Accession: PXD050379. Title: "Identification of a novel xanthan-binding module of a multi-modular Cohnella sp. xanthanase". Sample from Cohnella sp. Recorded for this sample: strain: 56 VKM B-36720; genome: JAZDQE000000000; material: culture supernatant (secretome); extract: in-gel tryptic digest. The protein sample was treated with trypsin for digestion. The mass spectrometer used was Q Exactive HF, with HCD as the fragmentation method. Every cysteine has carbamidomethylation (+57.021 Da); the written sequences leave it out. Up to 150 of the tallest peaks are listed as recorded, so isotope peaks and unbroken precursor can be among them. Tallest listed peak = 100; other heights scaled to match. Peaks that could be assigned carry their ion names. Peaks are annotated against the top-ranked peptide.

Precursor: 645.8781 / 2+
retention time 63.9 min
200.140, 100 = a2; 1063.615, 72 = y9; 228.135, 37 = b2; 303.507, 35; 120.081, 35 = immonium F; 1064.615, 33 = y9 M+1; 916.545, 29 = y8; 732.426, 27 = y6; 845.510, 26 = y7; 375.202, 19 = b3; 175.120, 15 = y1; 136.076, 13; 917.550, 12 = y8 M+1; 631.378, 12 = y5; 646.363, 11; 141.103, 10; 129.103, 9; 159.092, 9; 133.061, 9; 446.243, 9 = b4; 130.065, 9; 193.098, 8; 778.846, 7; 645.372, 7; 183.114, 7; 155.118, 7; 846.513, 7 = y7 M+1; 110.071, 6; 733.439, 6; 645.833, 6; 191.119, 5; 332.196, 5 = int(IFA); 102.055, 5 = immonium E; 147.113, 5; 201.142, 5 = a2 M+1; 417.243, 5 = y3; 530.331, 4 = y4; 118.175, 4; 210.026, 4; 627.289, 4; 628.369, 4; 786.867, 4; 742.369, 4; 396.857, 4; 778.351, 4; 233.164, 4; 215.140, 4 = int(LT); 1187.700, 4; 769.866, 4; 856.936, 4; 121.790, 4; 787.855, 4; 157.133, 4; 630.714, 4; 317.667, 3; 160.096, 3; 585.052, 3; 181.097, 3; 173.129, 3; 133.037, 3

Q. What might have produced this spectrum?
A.
1) NIFALTTILER | very high

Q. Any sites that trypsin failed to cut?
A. None.